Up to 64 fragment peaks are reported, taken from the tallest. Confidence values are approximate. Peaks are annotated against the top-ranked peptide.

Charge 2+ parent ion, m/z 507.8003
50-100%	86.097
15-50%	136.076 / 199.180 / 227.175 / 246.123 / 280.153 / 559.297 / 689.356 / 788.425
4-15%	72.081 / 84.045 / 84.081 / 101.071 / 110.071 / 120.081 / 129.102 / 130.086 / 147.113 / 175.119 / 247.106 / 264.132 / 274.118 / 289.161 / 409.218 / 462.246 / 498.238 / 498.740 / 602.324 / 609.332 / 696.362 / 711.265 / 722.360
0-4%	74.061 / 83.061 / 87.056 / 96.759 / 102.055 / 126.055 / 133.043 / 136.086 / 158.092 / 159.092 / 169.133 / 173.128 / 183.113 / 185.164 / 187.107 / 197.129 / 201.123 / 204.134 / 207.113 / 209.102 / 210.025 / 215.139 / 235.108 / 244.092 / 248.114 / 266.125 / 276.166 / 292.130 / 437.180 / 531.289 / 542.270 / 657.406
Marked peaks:
72.081  immonium V
84.045  immonium E-H2O
86.097  immonium L/I
87.056  immonium N
102.055  immonium E
158.092  y1-NH3
175.119  y1
187.107  internal VS
199.180  a2
227.175  b2
244.092  internal EN
289.161  y2
531.289  y4
602.324  y5
689.356  y6
788.425  y7
Proposed sequence: ILVSAIENR, firm
Mods: none; Monoisotopic mass: 1013.5869 Da; Mass error: -0.9 ppm; Explained intensity: 43%; Bonds covered: 6 of 8; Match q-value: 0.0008; Protein match: NIF3-like protein 1 (TRIADDRAFT_28889, B3S4G2); Residues: 85-93

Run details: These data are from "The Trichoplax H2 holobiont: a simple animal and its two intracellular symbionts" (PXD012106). The material is from Trichoplax sp. H2. Protein cleavage by trypsin. MS2 spectra: HCD, acquired on Q Exactive.